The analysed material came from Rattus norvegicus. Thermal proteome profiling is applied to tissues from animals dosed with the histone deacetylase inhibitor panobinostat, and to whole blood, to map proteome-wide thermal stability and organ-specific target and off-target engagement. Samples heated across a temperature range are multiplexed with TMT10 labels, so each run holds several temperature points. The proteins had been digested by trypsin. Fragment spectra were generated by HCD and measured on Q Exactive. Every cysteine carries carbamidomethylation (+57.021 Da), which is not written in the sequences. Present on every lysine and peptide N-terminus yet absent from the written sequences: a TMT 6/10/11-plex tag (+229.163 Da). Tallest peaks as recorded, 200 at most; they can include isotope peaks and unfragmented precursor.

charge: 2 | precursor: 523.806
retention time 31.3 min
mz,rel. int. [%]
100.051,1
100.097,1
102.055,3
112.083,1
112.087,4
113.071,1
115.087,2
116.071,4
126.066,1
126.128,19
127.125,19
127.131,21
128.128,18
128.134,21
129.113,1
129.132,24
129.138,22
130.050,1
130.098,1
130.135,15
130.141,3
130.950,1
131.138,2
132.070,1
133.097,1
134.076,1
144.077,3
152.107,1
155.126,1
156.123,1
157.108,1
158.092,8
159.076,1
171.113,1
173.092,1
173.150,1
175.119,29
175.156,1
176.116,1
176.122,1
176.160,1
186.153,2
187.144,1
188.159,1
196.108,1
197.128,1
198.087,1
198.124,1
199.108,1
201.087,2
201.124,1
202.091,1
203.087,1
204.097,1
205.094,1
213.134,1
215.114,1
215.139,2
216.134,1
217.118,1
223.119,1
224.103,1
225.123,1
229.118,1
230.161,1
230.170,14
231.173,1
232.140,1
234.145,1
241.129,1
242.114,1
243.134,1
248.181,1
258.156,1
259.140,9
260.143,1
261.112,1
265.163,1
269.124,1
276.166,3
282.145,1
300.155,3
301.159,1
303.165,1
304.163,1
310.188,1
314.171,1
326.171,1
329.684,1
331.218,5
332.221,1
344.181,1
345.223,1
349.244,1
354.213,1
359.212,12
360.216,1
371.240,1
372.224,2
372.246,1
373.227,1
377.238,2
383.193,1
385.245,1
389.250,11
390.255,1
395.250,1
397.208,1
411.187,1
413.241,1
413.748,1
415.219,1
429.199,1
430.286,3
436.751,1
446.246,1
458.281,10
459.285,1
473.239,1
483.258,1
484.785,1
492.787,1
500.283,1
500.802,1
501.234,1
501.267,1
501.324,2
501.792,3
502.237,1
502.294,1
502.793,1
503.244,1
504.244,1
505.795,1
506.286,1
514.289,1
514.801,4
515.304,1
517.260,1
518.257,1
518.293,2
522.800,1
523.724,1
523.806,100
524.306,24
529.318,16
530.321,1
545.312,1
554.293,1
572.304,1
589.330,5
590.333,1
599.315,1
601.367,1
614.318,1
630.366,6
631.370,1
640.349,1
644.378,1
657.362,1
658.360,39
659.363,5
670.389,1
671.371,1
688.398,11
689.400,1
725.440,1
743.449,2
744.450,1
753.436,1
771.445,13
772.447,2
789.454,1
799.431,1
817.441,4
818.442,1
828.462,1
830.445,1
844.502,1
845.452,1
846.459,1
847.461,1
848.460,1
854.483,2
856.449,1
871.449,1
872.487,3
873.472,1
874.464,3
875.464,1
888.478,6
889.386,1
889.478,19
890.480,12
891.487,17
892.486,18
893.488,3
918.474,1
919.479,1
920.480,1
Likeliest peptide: EVAELTR
ID confidence: 0.99
Next best: n/a
Theoretical neutral mass: 1045.5971 Da; Cleavages seen: 6 of 6; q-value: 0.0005; Protein: Spectrin beta chain (Sptbn1, A6JQC5); Protein's organism: Rattus norvegicus; Observed mass: 1045.597 Da; Residues the ladder does not order: none
Peak identities:
parent++: 523.806
b4: 658.360
y1: 175.119
parent++ M+1: 524.306
reporter: 129.132
reporter: 129.138
reporter: 128.134
reporter: 127.131
reporter: 126.128
reporter: 127.125
reporter: 128.128
b3: 529.318
reporter: 130.135
whole tag: 230.170
b5: 771.445
b1: 359.212
y6: 688.398
y3: 389.250
b2: 458.281
y2-NH3: 259.140
y1-NH3: 158.092
a4: 630.366
a1: 331.218
y5: 589.330
b4 M+1: 659.363
parent-H2O++: 514.801
imm R-NH3: 112.087
reporter: 130.141
a2: 430.286
b6: 872.487
internal VAE: 300.155
imm E: 102.055
y2: 276.166
y3-NH3: 372.224
a5: 743.449
internal AE: 201.087
b5 M+1: 772.447
internal LT: 215.139
reporter: 131.138
b6-H2O: 854.483
y4: 518.293
a3: 501.324
y6 M+1: 689.400
b3 M+1: 530.321
internal VA: 171.113
a4 M+1: 631.370
internal LT-CO: 187.144
internal AEL: 314.171
y1-H2O: 157.108
internal LT-H2O: 197.128
a6: 844.502
y5-NH3: 572.304
y3 M+1: 390.255
y1 M+1: 176.122
internal VAEL: 413.241
b1 M+1: 360.216
b2 M+1: 459.285
parent-H2O++ M+1: 515.304
y5 M+1: 590.333
y3-H2O: 371.240
b5-H2O: 753.436
internal AELT: 415.219
internal EL: 243.134
y4-NH3: 501.267
y6-H2O: 670.389
internal AE-CO: 173.092
y2-NH3 M+1: 260.143
y6-NH3: 671.371
whole tag M+1: 231.173
b4-H2O: 640.349
imm R: 129.113
internal ELT-H2O: 326.171
y4-H2O: 500.283
internal EL-H2O: 225.123
y2-H2O: 258.156
internal ELT: 344.181
internal AE M+1: 202.091
internal VAE M+1: 301.159
a5 M+1: 744.450
internal VAE-H2O: 282.145
y3-H2O M+1: 372.246
a1 M+1: 332.221
y3-NH3 M+1: 373.227